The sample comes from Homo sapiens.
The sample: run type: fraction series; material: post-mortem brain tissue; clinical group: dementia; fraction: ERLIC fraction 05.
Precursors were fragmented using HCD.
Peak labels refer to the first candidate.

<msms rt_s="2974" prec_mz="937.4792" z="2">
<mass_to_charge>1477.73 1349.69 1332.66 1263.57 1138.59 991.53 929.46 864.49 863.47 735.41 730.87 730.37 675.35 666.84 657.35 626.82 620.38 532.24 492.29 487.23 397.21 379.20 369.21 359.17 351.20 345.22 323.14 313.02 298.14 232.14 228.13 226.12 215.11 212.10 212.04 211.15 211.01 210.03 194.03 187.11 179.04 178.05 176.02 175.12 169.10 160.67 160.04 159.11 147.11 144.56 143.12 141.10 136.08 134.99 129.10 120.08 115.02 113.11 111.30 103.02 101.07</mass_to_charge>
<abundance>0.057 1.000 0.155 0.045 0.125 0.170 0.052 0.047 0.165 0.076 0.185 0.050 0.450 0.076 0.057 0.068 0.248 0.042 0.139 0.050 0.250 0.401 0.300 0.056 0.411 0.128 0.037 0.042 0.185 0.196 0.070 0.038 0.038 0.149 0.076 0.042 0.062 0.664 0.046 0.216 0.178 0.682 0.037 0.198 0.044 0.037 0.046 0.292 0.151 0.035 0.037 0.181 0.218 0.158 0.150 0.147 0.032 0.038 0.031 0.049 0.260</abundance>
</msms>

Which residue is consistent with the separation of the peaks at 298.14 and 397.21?
The observed gap, 99.07, agrees with the residue mass of valine (V), 99.07.

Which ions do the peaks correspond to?
175.12 is y1; 232.14 is y2; 345.22 is y3; 492.29 is y4; 620.38 is y5; 735.41 is y6; 863.47 is y7; 991.53 is y8; 1138.59 is y9; 626.82 is y10²⁺; 1349.69 is y11; 675.35 is y11²⁺; 298.14 is b3; 397.21 is b4; 215.11 is y2-NH3; 1332.66 is y11-NH3; 666.84 is y11-NH3²⁺; 730.37 is y12-H2O²⁺; 730.87 is y12-NH3²⁺; 379.20 is b4-H2O; 369.21 is a4; 159.11 is int(VS-CO); 169.10 is int(VS-H2O); 187.11 is int(VS); 212.10 is int(PN); 226.12 is int(QP); 228.13 is int(VQ); 359.17 is int(PNF); 487.23 is int(QPNF); 101.07 is Imm-Q; 120.08 is Imm-F

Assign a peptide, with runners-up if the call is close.
(-17.03)-QVSVQPNFQQDKFLGR (prob. 99%)

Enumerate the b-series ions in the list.
b3 and b4.

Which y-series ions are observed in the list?
y1, y2, y3, y4, y5, y6, y7, y8, y9, y10 and y11.

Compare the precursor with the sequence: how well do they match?
Expected m/z 937.4814; deviation -2.3 ppm.